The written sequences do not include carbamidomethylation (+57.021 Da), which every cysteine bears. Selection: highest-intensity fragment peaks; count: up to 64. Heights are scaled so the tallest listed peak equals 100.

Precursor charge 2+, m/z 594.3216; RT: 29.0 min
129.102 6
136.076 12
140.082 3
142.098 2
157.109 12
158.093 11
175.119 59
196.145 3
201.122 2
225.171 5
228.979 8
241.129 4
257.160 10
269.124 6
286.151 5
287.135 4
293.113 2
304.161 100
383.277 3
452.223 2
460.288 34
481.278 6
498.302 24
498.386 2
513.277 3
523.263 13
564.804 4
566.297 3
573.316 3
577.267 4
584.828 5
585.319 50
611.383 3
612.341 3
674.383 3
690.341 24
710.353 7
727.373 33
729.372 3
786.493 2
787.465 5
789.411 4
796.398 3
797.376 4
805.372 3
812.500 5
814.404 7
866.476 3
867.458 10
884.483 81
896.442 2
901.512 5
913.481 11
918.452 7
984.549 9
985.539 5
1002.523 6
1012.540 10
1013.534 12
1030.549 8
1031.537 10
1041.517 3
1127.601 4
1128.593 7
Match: RIIDISADER [0.99]
Error: -1.6 ppm
Explained intensity: 60%
Backbone bonds with an ion: 7 of 9
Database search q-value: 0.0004
Residues the ladder does not order: S6-D8
Peak annotations:
157.109: y1-18
158.093: y1-17
175.119: y1
201.122: int. IS
286.151: y2-18
287.135: y2-17
304.161: y2
383.277: b3
481.278: b4-17
498.302: b4
585.319: p-18^2+
611.383: b5
690.341: y6
805.372: y7
866.476: b8-18
867.458: b8-17
884.483: b8
918.452: y8
1013.534: b9
1031.537: y9

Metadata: Conditions of this sample: organism: Metallosphaera javensis and Candidatus Micrarchaeota ARM-1; material: whole cells; treatment: co-culture with symbiont ARM-1. Protein digestion was performed with trypsin. Instrument and fragmentation method: Orbitrap Exploris 480, HCD.